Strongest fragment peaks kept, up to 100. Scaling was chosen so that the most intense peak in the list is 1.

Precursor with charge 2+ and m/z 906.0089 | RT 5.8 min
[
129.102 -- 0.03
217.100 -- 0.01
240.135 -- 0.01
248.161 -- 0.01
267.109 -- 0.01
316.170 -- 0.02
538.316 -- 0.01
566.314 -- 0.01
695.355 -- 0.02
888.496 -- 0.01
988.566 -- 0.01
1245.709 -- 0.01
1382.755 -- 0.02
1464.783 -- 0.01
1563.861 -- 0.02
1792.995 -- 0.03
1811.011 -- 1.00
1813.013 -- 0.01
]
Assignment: LCVLHEKTPVSEKVTK
Posterior probability: 0.90
Next best: -
Molecular formula: C80H139N21O24S
Error: +0.5 ppm
Share of listed intensity explained: 94%
Bonds covered: 8 of 15
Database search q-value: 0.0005
Observed mass: 1810.003 Da
Residues the ladder does not order: L1-C2, T8-K13, T15-K16
Interpreted peaks: {"248.161": "y2", "988.566": "y9", "1245.709": "y11", "1382.755": "y12", "217.100": "b2", "316.170": "b3", "566.314": "b5", "695.355": "b6", "1464.783": "b13", "1563.861": "b14", "129.102": "y1-H2O", "538.316": "a5", "1811.011": "precursor"}

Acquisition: Sample conditions: strain: Vero; material: cell culture supernatant; extract: SP3 bead-based trypsin digest. Proteolytic enzyme: trypsin. Measured on Q Exactive.